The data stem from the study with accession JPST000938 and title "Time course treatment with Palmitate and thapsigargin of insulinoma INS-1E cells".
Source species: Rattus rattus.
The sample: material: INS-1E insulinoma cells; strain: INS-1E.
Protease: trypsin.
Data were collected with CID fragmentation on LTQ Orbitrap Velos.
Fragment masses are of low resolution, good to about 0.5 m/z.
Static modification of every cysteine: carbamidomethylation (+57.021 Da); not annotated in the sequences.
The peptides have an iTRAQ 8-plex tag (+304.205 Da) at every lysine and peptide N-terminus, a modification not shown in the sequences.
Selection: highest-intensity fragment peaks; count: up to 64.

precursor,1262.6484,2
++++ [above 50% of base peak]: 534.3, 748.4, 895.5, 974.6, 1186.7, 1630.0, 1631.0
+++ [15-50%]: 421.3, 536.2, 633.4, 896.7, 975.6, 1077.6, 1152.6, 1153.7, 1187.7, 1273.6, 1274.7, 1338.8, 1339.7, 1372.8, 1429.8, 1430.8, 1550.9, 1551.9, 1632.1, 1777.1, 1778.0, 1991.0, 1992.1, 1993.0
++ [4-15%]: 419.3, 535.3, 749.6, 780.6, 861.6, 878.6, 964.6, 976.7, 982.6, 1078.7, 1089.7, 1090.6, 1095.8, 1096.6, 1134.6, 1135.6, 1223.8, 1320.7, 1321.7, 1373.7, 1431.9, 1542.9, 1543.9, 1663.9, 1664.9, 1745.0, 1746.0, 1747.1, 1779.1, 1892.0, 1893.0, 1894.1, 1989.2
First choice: NDVFDSLGVSPDLLPDDFVR - near certain
Elemental formula: C106[13C]7H174N27[15N]O37; Calculated mass: 2523.2800 Da; Intensity explained: 93%; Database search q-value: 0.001; Source protein: SUMO-activating enzyme subunit 1 (Sae1, Q6AXQ0); Residues: 277-296; Observed mass: 2523.282 Da; Order not fixed by the main ion series: P15-D16, F18-R20
Marked peaks: 419.3: b1, 421.3: y3, 534.3: b2, 535.3: b2 isotope, 536.2: y4, 633.4: b3, 748.4: y6, 749.6: y6 isotope, 780.6: b4, 861.6: y7, 878.6: b5-NH3, 895.5: b5, 896.7: b5 isotope, 964.6: b6-H2O, 974.6: y8, 975.6: y8 isotope, 982.6: b6, 1077.6: b7-H2O, 1089.7: y9, 1090.6: y9 isotope, 1095.8: b7, 1096.6: b7 isotope, 1134.6: b8-H2O, 1135.6: b8-NH3, 1152.6: b8, 1153.7: b8 isotope, 1186.7: y10, 1187.7: y10 isotope, 1223.8: a9, 1273.6: y11, 1274.7: y11 isotope, 1320.7: b10-H2O, 1338.8: b10, 1339.7: b10 isotope, 1372.8: y12, 1373.7: y12 isotope, 1429.8: y13, 1430.8: y13 isotope, 1542.9: y14, 1543.9: y14 isotope, 1550.9: b12, 1551.9: b12 isotope, 1630.0: y15, 1631.0: y15 isotope, 1663.9: b13, 1664.9: b13 isotope, 1745.0: y16, 1746.0: y16 isotope, 1777.1: b14, 1778.0: b14 isotope, 1892.0: y17, 1893.0: y17 isotope, 1989.2: b16, 1991.0: y18, 1992.1: y18 isotope